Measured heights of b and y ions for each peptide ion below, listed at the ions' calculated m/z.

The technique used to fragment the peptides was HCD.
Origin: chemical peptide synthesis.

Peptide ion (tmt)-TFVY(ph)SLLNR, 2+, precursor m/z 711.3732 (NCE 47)
175.119   1000 = y1
289.162   240 = y2
331.218   600 = b1
402.246   140 = y3
478.286   610 = b2
515.330   70 = y4
577.355   600 = b3
602.362   100 = y5
820.384   210 = b4
845.392   30 = y6
907.416   130 = b5
944.460   20 = y7
1020.500   20 = b6
1091.529   20 = y8

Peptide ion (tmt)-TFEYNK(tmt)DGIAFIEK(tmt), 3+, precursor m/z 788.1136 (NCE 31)
376.276   200 = y1
505.318   200 = y2
678.864   1000 = b7++
707.374   200 = b8++
763.916   400 = b9++
765.471   200 = y4
799.435   400 = b10++
836.508   400 = y5
872.969   200 = b11++
1006.613   400 = y7

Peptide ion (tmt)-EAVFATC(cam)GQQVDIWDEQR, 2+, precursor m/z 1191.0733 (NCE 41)
175.119   310 = y1
303.178   450 = y2
359.213   820 = b1
430.250   1000 = b2
432.220   560 = y3
529.318   700 = b3
547.247   100 = y4
676.387   410 = b4
733.326   100 = y5
747.424   200 = b5
846.410   480 = y6
848.472   120 = b6
961.437   70 = y7
1060.506   40 = y8
1065.524   40 = b8
1373.644   50 = y11

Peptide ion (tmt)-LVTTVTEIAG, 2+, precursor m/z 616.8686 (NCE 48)
147.076   70 = y2
260.160   10 = y3
343.254   670 = b1
442.323   660 = b2
543.370   560 = b3
644.418   1000 = b4
743.486   270 = b5
844.534   150 = b6
973.577   50 = b7

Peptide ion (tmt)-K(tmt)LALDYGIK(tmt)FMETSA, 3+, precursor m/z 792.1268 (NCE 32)
177.087   90 = y2
278.135   60 = y3
294.218   60 = b1++
350.760   70 = b2++
386.278   270 = b3++
407.177   20 = y4
442.820   150 = b4++
500.334   1000 = b5++
538.218   10 = y5
581.865   170 = b6++
587.428   40 = b1
610.376   290 = b7++
666.918   110 = b8++
685.286   20 = y6
771.549   20 = b3
845.547   240 = b9++
884.633   20 = b4
919.081   90 = b10++
984.602   60 = b11++
999.660   80 = b5
1042.544   110 = y7
1049.123   130 = b12++
1099.647   40 = b13++
1155.628   30 = y8
1162.724   20 = b6
1212.650   80 = y9
1219.745   30 = b7
1332.829   10 = b8
1375.713   100 = y10
1490.740   20 = y11
1603.824   10 = y12

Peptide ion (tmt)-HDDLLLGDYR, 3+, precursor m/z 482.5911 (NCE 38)
175.119   120 = y1
184.118   40 = b1++
241.632   90 = b2++
299.145   770 = b3++
338.182   1000 = y2
355.687   70 = b4++
367.229   80 = b1
453.209   30 = y3
482.256   70 = b2
510.231   200 = y4
597.283   650 = b3
623.315   240 = y5
710.367   250 = b4
736.399   60 = y6
823.451   50 = b5

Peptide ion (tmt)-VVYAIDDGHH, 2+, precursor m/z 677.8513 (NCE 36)
156.077   1000 = y1
293.136   10 = y2
329.239   140 = b1
350.157   40 = y3
428.307   140 = b2
465.184   30 = y4
580.211   10 = y5
591.370   130 = b3
600.317   70 = b9++
662.407   190 = b4
775.492   70 = b5
890.518   70 = b6
1005.545   90 = b7
1026.464   10 = y9
1062.567   130 = b8
1199.626   50 = b9

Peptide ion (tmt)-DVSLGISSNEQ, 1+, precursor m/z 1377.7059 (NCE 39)
147.076   20 = y1
345.197   1000 = b1
444.266   420 = b2
531.298   690 = b3
644.382   240 = b4
701.403   610 = b5
814.487   80 = b6
901.519   40 = b7
1102.594   10 = b9

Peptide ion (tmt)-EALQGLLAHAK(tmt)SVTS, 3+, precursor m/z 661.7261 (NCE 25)
479.780   927 = y7++
515.298   463 = y8++
571.840   220 = y9++
581.843   976 = b9++
617.361   1000 = b10++
656.893   171 = y11++
728.414   342 = b5
750.456   610 = y5
821.493   976 = y6
841.498   390 = b6
954.582   146 = b7
958.552   512 = y7
1025.619   317 = b8
1029.589   244 = y8

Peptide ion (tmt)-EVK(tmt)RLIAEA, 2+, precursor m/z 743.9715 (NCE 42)
219.098   38 = y2
290.135   50 = y3
359.213   1000 = b1
458.281   413 = b2
486.324   913 = b4++
515.335   50 = y7++
542.866   337 = b5++
564.869   325 = y8++
599.408   413 = b6++
634.926   250 = b7++
672.404   200 = y6
699.448   438 = b8++
1029.662   88 = y7
1128.730   250 = y8